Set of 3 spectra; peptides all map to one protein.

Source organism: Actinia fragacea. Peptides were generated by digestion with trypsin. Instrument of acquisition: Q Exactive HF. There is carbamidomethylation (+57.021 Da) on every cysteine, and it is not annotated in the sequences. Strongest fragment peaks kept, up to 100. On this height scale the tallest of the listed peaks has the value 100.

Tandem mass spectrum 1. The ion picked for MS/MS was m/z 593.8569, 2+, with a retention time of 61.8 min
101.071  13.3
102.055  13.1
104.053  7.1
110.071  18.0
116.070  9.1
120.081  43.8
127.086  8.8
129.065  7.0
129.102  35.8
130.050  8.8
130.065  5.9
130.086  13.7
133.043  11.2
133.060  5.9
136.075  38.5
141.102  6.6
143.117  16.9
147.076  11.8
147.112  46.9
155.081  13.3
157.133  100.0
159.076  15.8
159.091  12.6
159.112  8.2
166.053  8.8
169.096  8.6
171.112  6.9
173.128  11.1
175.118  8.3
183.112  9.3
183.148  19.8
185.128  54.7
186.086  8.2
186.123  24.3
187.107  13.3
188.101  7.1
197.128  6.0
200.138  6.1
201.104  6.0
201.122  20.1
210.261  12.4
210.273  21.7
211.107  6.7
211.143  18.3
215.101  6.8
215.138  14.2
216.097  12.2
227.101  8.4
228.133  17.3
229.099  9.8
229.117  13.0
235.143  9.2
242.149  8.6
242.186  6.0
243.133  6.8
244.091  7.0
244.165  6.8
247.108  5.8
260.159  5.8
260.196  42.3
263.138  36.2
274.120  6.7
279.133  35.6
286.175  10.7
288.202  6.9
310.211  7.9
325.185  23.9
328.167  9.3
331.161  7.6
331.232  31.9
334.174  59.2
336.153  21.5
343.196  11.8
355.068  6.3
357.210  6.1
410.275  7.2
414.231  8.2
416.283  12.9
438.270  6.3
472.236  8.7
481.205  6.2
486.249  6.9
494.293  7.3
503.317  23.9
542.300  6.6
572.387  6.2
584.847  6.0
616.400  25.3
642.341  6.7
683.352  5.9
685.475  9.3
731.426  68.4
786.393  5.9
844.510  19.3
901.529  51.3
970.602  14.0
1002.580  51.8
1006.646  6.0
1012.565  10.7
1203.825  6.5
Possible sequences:
  ALTGIDLSGVLK - very strong
Peaks accounted for: y1-H2O = 129.102, y1-NH3 = 130.086, y1 = 147.112, a2 = 157.133, b2 = 185.128, y2-H2O = 242.186, y2 = 260.196, b3 = 286.175, b4-H2O = 325.185, b4 = 343.196, y7-H2O(2+) = 357.210, y4 = 416.283, b5-H2O = 438.270, y5 = 503.317, precursor-H2O(2+) = 584.847, y6 = 616.400, y7 = 731.426, y8 = 844.510, y9 = 901.529, y10 = 1002.580

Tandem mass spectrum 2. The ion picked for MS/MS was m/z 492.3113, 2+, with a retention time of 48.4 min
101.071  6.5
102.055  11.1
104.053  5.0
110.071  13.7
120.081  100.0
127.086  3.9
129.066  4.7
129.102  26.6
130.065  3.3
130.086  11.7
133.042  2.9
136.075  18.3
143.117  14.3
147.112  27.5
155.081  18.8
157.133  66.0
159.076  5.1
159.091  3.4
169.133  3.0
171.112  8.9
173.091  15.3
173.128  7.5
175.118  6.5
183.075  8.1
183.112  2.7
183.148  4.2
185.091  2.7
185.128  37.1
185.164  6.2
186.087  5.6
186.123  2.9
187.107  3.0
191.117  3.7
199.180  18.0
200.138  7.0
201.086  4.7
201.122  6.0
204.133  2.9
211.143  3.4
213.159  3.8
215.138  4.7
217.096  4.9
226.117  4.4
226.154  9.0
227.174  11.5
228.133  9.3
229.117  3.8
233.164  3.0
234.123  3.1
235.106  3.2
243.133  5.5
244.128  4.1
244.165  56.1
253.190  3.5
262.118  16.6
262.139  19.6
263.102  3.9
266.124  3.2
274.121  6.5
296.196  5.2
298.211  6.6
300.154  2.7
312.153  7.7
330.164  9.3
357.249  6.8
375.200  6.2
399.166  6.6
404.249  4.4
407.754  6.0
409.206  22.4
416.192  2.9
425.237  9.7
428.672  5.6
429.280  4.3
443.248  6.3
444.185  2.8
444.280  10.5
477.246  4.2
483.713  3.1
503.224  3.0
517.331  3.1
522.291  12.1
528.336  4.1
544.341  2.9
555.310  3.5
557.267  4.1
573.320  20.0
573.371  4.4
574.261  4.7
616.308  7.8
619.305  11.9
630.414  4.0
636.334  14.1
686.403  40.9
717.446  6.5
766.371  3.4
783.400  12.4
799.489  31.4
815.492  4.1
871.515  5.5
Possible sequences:
  ALILESLPK - very strong
Peaks accounted for: immonium E = 102.055, y1-H2O = 129.102, y1-NH3 = 130.086, y1 = 147.112, a2 = 157.133, b2 = 185.128, y2-H2O = 226.154, y2 = 244.165, b3 = 298.211, LES-H2O internal = 312.153, LES internal = 330.164, y3 = 357.249, ILES internal = 443.248, y4 = 444.280, y5-H2O = 555.310, y5 = 573.320, y6 = 686.403, y7 = 799.489

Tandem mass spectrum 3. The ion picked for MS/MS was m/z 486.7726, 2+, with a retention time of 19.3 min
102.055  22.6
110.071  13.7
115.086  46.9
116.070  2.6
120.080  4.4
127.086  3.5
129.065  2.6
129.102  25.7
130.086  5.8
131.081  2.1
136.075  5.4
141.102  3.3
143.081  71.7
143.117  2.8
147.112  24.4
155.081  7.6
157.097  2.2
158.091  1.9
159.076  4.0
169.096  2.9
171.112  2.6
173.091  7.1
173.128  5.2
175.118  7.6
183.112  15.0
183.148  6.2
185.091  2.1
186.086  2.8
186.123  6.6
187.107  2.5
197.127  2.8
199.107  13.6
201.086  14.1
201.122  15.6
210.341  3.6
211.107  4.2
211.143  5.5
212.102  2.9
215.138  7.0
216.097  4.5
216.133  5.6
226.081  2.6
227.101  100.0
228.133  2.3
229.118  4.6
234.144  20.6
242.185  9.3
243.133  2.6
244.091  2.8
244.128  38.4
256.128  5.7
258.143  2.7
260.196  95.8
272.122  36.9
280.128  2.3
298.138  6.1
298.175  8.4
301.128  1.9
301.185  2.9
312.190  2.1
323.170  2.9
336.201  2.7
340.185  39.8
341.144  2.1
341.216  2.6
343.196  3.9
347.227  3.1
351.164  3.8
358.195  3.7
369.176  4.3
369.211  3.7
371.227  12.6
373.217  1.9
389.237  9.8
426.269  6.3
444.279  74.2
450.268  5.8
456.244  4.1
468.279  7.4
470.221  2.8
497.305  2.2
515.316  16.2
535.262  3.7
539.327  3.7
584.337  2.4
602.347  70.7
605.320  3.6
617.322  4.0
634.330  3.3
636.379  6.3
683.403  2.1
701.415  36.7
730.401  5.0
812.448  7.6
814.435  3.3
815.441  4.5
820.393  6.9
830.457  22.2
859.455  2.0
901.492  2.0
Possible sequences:
  AAEVSAPLSK - very strong
Peaks accounted for: immonium E = 102.055, a2 = 115.086, y1-H2O = 129.102, y1-NH3 = 130.086, SA-CO internal = 131.081, AP-CO internal = 141.102, b2 = 143.081, y1 = 147.112, SA internal = 159.076, AP internal = 169.096, AE-CO internal = 173.091, LS-CO internal = 173.128, LS-H2O internal = 183.112, PL-CO internal = 183.148, VS internal = 187.107, AE internal = 201.086, LS internal = 201.122, EV-H2O internal = 211.107, PL internal = 211.143, y2-H2O = 216.133, EV internal = 229.118, y2 = 234.144, a3 = 244.128, SAP internal = 256.128, VSA internal = 258.143, b3 = 272.122, PLS internal = 298.175, y3 = 347.227, SAPL internal = 369.211, y4-H2O = 426.269, y4 = 444.279, y5-H2O = 497.305, y5 = 515.316, y6-H2O = 584.337, y6 = 602.347, y7-H2O = 683.403, y7 = 701.415, y8-H2O = 812.448, y8 = 830.457, y9 = 901.492

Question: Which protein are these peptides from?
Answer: Flotillin-2a-like (LOC116288931, A0A6P8H8U5, Actinia tenebrosa).

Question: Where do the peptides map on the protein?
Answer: ALILESLPK (358-366), AAEVSAPLSK (368-377), ALTGIDLSGVLK (408-419).

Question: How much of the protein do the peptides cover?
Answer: Coverage 7% (31/427 residues).